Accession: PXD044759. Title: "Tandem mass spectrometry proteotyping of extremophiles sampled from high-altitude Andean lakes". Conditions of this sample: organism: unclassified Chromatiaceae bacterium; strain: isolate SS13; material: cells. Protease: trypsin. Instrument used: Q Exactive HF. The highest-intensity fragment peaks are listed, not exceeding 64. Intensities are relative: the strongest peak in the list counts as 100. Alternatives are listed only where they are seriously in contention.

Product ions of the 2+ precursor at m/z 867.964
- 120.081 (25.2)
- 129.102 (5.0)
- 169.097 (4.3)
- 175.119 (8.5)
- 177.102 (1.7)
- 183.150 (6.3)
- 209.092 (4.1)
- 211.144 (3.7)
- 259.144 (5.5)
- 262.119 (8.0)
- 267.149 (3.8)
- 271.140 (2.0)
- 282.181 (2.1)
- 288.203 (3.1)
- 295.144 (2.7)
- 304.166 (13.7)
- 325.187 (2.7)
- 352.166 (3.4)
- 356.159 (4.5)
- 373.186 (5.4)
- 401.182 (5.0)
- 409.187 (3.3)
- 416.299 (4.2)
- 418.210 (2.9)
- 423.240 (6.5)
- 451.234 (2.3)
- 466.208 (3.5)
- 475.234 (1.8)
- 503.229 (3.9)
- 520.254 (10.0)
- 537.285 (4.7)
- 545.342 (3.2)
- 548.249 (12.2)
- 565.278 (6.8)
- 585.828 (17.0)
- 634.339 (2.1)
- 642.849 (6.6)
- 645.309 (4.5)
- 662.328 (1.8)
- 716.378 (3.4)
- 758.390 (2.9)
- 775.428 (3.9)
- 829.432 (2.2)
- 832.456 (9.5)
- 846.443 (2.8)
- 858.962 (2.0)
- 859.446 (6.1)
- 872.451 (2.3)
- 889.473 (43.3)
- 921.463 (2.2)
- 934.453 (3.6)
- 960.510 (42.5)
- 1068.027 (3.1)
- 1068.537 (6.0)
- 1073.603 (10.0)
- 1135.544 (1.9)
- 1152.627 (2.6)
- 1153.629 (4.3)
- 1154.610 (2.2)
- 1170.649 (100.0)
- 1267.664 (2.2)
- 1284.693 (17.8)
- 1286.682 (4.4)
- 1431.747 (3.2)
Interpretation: VGFFNPIAGGTEEKLR (0.99)
Modified residues: none; Chemical formula: C79H123N21O23; Observed mass: 1733.913 Da; Order taken from the database: V1-F3, I7-A8, G10-E12
Fragment matches: 175.119 [y1], 288.203 [y2], 416.299 [y3], 545.342 [y4], 832.456 [y7], 889.473 [y8], 1073.603 [y10], 1170.649 [y11], 585.828 [y11²⁺], 1284.693 [y12], 642.849 [y12²⁺], 1431.747 [y13], 716.378 [y13²⁺], 304.166 [b3], 451.234 [b4], 565.278 [b5], 662.328 [b6], 846.443 [b8], 872.451 [y8-NH3], 1152.627 [y11-H2O], 1153.629 [y11-NH3], 1267.664 [y12-NH3], 634.339 [y12-NH3²⁺], 548.249 [b5-NH3], 645.309 [b6-NH3], 758.390 [b7-NH3], 829.432 [b8-NH3], 129.102 [a2], 423.240 [a4], 537.285 [a5], 858.962 [p-H2O²⁺], 859.446 [p-NH3²⁺], 183.150 [PI-CO internal], 211.144 [PI internal], 262.119 [FN internal], 267.149 [FF-CO internal], 282.181 [PIA internal], 295.144 [FF internal], 325.187 [NPI internal], 352.166 [GFF internal], 409.187 [FFN internal], 466.208 [GFFN internal], 120.081 [F immonium]